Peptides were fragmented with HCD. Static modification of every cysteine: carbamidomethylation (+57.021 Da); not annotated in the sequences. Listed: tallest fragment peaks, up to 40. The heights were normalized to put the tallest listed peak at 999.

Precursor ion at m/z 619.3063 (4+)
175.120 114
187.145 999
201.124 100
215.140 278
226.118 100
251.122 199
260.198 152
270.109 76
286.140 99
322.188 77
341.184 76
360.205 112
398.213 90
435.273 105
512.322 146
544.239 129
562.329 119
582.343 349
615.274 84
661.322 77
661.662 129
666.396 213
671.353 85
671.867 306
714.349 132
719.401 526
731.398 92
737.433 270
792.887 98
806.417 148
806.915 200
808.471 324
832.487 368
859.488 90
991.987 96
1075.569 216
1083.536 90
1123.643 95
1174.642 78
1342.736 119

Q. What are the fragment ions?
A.
187.145 → a2
719.401 → y5
832.487 → y6
582.343 → y4
215.140 → b2
661.662 → y16 3+ isotope
562.329 → y8 2+
175.120 → y1
360.205 → y5 2+
435.273 → y3
792.887 → y12 2+
1123.643 → y8
661.322 → y16 3+
322.188 → y2
341.184 → int(PDK)
270.109 → int(GPD)

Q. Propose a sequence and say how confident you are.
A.
* TIMFGPDKCGEDYKLHFIFR [very high]

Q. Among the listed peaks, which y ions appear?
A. y1, y2, y3, y4, y5, y6, y8, y12 and y16.

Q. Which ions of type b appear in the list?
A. b2.